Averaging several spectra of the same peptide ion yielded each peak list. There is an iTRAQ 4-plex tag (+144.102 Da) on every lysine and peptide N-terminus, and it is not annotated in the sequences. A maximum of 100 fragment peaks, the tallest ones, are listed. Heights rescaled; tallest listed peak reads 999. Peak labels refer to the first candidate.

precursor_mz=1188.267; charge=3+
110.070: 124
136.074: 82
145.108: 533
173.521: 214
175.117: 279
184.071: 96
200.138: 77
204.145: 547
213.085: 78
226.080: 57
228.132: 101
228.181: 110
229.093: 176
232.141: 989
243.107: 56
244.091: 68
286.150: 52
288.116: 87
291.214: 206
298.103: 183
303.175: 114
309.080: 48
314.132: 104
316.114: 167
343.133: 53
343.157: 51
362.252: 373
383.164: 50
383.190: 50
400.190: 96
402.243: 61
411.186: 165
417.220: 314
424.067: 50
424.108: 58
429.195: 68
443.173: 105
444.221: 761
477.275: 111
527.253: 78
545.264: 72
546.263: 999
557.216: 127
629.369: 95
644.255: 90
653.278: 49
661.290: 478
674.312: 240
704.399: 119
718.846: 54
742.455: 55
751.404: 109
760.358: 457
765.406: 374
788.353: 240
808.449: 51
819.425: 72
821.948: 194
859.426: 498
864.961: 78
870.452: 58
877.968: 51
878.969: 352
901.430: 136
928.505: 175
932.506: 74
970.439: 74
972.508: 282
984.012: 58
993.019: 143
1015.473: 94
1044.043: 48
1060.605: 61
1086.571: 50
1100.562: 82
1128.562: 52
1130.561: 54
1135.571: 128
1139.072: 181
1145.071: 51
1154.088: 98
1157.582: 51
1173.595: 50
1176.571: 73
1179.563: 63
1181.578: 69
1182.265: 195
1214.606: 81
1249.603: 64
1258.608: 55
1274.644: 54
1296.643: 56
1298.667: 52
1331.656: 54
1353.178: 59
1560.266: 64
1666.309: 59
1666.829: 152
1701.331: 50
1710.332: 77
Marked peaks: y4 = 546.263 | b1 = 232.141 | b3 = 444.221 | a1 = 204.145 | cleaved tag = 145.108 | y7 = 859.426 | y5 = 661.290 | y6 = 760.358 | b11^2 = 765.406 | b13^2 = 878.969 | y3 = 417.220 | y8 = 972.508 | y1 = 175.117 | b5 = 674.312 | b6 = 788.353 | p-H2O^3 = 1182.265 | b12^2 = 821.948 | internal-NN = 229.093 | b14^2 = 928.505 | y27^2 M+1 = 1666.829 | b15^2 = 993.019 | b7 = 901.430 | y9 = 1135.571 | internal-PDTEN = 557.216 | y2 = 303.175 | internal-PDTE = 443.173 | internal-PDT = 314.132 | internal-NL = 228.132 | y3-NH3 = 400.190 | internal-NLEK = 629.369 | b8 = 1015.473 | y5-NH3 = 644.255 | b17^2 = 1100.562 | Imm-Y = 136.074 | b19^2 = 1214.606 | internal-PD = 213.085 | b4-H2O = 527.253 | internal-NL-CO = 200.138 | b4 = 545.264 | internal-EN = 244.091 | y25^2 = 1560.266 | y10 = 1249.603 | internal-EK = 402.243 | y27^2 = 1666.309 | b13-NH3^2 = 870.452 | b15-H2O^2 = 984.012 | internal-EN-H2O = 226.080 | internal-NQ = 243.107 | y21^2 = 1331.656 | y20^2 = 1274.644 | internal-NNN = 343.133 | y2-NH3 = 286.150 | b9 = 1128.562 | b18^2 = 1157.582 | internal-NVE = 343.157 | y18-NH3^2 = 1145.071
Match: SPDTENLNLEKLNVETNNNYIVVDENQR
Confidence in the match: firm, 99%
Competing matches: none close
Calculated mass: 3561.7791 Da | Matched intensity: 73% | Bonds covered: 24 of 27 | Source protein: Glutathione reductase (GR, O15770) | Species: Plasmodium falciparum | Residues the ladder does not order: P2-D3, E10-K11, T16-N17

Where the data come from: The sample analysed here came from Plasmodium falciparum. Frag. method: HCD.